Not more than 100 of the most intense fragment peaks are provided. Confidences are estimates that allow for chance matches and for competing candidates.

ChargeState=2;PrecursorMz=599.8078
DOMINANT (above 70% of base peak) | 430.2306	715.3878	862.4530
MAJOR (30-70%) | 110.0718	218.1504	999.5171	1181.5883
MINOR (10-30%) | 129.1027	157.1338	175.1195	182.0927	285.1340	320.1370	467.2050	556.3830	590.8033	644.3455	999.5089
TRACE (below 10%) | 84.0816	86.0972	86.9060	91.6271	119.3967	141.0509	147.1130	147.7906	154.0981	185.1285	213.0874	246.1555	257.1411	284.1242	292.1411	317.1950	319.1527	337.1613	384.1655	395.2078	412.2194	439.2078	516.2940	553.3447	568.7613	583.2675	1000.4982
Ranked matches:
- QAHFAQQAAAR [99%]
Error: +0.6 ppm; Precursor neutral mass: 1197.601 Da; Stretches of unproven order: Q1-A2, Q7-A8
Assigned peaks: 715.3878 = y7, 862.4530 = y8, 110.0718 = immonium H, 590.8033 = p-H2O++, 320.1370 = b3-NH3, 644.3455 = y6, 999.5089 = y9, 175.1195 = y1, 182.0927 = b2-H2O, 285.1340 = int(HF), 467.2050 = b4-NH3, 337.1613 = b3, 319.1527 = b3-H2O, 257.1411 = int(HF-CO), 516.2940 = y5, 317.1950 = y3, 246.1555 = y2

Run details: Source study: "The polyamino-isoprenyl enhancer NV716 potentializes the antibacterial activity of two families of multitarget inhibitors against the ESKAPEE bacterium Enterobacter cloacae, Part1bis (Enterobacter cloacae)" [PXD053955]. Material from Enterobacter cloacae was analysed. The sample: strain: ATCC 23355; material: cell lysate; extract: streptavidin enrichment of click-labelled proteins. Enzyme: trypsin. The measurements were made on Q Exactive Plus. Where isotope peaks gave a fragment's charge, it was converted to its singly charged m/z.